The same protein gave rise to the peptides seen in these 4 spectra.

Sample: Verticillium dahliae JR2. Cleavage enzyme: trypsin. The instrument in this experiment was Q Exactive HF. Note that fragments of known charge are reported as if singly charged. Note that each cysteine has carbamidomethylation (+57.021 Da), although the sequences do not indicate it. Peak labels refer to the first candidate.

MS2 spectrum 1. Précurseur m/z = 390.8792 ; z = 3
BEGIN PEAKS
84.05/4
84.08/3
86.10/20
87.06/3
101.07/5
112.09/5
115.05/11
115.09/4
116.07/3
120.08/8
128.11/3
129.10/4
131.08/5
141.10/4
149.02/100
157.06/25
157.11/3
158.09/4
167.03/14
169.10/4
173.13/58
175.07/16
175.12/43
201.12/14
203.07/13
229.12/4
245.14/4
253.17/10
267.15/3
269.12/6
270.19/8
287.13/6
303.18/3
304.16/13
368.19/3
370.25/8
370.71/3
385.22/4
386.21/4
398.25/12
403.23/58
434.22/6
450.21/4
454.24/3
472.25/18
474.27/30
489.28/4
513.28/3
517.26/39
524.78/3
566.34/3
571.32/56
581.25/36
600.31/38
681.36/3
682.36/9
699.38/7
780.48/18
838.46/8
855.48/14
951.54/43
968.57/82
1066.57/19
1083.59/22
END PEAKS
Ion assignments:
84.05: E-H2O immonium
86.10: L/I immonium
101.07: Q immonium
112.09: R-NH3 immonium
141.10: internal PA-CO
157.11: y1-H2O
158.09: y1-NH3
169.10: internal PA
175.07: a2
175.12: y1
201.12: internal DL-CO
203.07: b2
229.12: internal DL
270.19: internal LR
287.13: y2-NH3
304.16: y2
385.22: y3-H2O
398.25: internal LRQ
403.23: y3
454.24: b4-H2O
472.25: b4
474.27: y4
513.28: internal DLRQ
571.32: y5
600.31: b5
681.36: y6-H2O
682.36: y6-NH3
699.38: y6
838.46: y7-NH3
855.48: y7
951.54: y8-NH3
968.57: y8
1066.57: y9-NH3
1083.59: y9
Best hit: SDLRQPAVER, probability 99%

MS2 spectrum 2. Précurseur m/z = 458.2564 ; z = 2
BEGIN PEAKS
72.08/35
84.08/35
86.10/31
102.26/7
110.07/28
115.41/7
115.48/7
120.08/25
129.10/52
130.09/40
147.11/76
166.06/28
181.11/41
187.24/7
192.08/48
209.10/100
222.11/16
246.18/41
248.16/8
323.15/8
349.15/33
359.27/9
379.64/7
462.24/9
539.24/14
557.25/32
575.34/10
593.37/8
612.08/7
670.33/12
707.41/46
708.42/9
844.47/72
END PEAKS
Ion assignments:
72.08: V immonium
84.08: K-NH3 immonium
86.10: L/I immonium
110.07: H immonium
120.08: F immonium
129.10: y1-H2O
130.09: y1-NH3
147.11: y1
181.11: a2
209.10: b2
246.18: y2
323.15: b3
349.15: internal NSF
359.27: y3
462.24: internal NSFI
539.24: b5-H2O
557.25: b5
593.37: y5
670.33: b6
707.41: y6
844.47: y7
Best hit: AHNSFIVK, probability 99%

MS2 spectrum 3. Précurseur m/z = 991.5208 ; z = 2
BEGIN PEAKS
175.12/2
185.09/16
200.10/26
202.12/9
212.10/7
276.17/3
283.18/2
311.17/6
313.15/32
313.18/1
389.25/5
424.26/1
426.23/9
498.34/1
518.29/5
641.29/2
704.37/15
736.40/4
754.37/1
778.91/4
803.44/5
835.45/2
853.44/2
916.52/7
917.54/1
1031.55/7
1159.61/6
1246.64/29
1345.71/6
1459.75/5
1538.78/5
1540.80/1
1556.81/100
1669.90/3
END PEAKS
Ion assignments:
175.12: y1
185.09: b2
200.10: internal AQ
212.10: internal PN
276.17: y2
311.17: internal PNV
313.15: b3
389.25: y3
424.26: internal LPNV
426.23: b4
518.29: y4
641.29: internal PNVSQD
704.37: y5
736.40: b7
778.91: y13^2
803.44: y6
835.45: y14^2
916.52: y7
1031.55: y8
1159.61: y9
1246.64: y10
1345.71: y11
1459.75: y12
1556.81: y13
1669.90: y14
Best hit: (ac)-AAQLPNVSQDLVWELTR, probability 99%

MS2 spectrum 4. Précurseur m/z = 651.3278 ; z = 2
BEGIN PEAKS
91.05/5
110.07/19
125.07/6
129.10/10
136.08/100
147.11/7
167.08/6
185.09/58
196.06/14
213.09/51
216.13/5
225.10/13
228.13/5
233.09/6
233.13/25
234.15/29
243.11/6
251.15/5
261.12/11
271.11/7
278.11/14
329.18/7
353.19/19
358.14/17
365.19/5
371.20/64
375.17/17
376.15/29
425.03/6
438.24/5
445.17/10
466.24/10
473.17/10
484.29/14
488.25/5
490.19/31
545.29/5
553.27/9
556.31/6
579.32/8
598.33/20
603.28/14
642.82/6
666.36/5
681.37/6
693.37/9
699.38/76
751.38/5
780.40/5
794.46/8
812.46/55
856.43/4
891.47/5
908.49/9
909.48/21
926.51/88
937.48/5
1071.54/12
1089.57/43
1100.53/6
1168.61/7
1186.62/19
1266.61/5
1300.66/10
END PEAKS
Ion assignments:
110.07: H immonium
129.10: y1-H2O
136.08: Y immonium
147.11: y1
185.09: a2
213.09: b2
216.13: y2-H2O
225.10: internal HS
228.13: internal NL
233.13: internal PY-CO
234.15: y2
251.15: internal IH
261.12: internal PY
278.11: internal YN
329.18: internal NLT
353.19: y3-H2O
358.14: b3-H2O
365.19: internal NIH
371.20: y3
375.17: internal PYN
376.15: b3
473.17: b4-NH3
484.29: y4
488.25: internal PYNL
490.19: b4
545.29: y9^2
598.33: y5
603.28: b5
642.82: parent-NH3^2
681.37: y6-H2O
699.38: y6
794.46: y7-H2O
812.46: y7
908.49: y8-H2O
909.48: y8-NH3
926.51: y8
1089.57: y9
1168.61: y10-H2O
1186.62: y10
Best hit: DPYNLTNIHSK, probability 99%

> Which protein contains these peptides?
Ribosomal eL28/Mak16 domain-containing protein (BJF96_g4611, A0A2J8DQP3).

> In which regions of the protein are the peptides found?
AAQLPNVSQDLVWELTR (2-18), AHNSFIVK (19-26), DPYNLTNIHSK (39-49), SDLRQPAVER (116-125).

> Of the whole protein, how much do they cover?
46 of 158 residues, which is 29%.